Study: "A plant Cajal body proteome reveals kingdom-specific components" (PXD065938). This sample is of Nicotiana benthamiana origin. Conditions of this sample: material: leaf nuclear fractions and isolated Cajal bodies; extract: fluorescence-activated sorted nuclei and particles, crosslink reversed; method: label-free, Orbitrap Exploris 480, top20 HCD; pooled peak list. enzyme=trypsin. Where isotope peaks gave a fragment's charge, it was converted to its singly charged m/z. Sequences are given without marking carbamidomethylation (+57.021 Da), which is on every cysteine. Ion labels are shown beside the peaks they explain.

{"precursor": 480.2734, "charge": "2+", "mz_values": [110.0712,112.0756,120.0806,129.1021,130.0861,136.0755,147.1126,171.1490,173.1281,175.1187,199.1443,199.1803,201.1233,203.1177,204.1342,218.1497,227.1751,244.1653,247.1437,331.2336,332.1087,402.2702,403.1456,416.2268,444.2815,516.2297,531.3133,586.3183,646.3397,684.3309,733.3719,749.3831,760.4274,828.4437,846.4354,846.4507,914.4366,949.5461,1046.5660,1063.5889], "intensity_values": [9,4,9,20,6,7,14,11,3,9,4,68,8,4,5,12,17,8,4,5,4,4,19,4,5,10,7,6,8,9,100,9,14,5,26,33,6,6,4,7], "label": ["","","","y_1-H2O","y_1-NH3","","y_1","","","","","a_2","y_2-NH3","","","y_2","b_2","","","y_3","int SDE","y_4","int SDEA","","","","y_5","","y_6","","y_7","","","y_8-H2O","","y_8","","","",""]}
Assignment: LLSDEAIAK (prob. 99%)
Chemical formula: C42H74N10O15
Backbone bonds with an ion: 8 of 8
Observed mass: 958.532 Da